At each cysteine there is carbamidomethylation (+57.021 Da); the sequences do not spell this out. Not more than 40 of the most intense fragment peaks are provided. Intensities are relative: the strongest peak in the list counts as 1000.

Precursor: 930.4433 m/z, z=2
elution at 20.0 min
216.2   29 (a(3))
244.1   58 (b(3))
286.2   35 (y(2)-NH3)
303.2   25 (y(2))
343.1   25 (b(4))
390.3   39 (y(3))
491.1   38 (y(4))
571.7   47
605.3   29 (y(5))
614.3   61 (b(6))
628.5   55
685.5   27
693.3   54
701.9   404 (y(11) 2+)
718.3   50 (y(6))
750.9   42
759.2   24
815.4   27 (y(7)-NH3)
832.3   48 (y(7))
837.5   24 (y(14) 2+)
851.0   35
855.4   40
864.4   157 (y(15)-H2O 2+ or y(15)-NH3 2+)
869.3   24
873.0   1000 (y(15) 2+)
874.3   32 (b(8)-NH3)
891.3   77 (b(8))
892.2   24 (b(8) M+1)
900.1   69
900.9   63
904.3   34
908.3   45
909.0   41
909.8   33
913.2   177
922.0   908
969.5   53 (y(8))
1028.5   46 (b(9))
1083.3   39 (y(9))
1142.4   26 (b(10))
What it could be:
1. DAGVDRYNHNLNTSQR [99%]
Formula: C75H118N28O28 | Theoretical neutral mass: 1858.8670 Da | Mass error: +2.7 ppm | Matched intensity: 58% | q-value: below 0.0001 | Species: Bacillus subtilis

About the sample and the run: The sample analysed here came from Bacillus subtilis subsp. subtilis NCIB 3610 = ATCC 6051 = DSM 10. Recorded for this sample: strain: NCIB 3610; material: pellicle biofilm cells; time: 28 h. Digested with trypsin. Acquired with HCD fragmentation. Fragment masses are of low resolution, good to about 0.5 m/z.